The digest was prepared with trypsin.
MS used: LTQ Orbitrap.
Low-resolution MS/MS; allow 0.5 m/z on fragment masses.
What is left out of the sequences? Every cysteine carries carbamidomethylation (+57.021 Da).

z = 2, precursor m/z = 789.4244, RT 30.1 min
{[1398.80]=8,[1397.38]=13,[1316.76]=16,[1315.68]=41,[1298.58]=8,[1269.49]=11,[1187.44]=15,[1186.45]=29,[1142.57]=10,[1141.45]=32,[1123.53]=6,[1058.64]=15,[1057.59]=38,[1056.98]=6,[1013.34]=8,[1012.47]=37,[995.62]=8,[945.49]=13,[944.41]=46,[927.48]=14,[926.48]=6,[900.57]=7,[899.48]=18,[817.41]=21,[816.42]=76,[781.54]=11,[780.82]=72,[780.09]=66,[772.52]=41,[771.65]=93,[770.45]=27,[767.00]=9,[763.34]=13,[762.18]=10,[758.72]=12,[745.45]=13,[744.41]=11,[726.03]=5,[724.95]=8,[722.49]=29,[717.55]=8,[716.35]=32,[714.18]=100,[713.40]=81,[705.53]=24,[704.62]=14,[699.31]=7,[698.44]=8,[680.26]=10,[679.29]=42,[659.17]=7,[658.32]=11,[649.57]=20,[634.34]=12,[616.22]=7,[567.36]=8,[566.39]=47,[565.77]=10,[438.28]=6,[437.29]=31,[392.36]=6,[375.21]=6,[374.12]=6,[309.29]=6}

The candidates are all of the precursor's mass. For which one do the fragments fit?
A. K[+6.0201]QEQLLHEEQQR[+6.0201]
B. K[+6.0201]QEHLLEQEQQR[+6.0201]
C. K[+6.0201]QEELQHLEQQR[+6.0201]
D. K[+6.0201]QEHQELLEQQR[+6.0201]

(C)

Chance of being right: 99%
Annotation:
309.29  y2
437.29  y3
566.39  y4
679.29  y5
816.42  y6
944.41  y7
1057.59  y8
1186.45  y9
1315.68  y10
658.32  y10^2
722.49  y11^2
392.36  b3
634.34  b5
762.18  b6
899.48  b7
1012.47  b8
1141.45  b9
1269.49  b10
926.48  y7-18
927.48  y7-17
1298.58  y10-17
374.12  b3-18
375.21  b3-17
616.22  b5-18
744.41  b6-18
745.45  b6-17
995.62  b8-17
1123.53  b9-18
780.82  precursor-18^2
438.28  y3 iso1
567.36  y4 iso1
680.26  y5 iso1
817.41  y6 iso1
900.57  b7 iso1
945.49  y7 iso1
1013.34  b8 iso1
1058.64  y8 iso1
1142.57  b9 iso1
1187.44  y9 iso1
1316.76  y10 iso1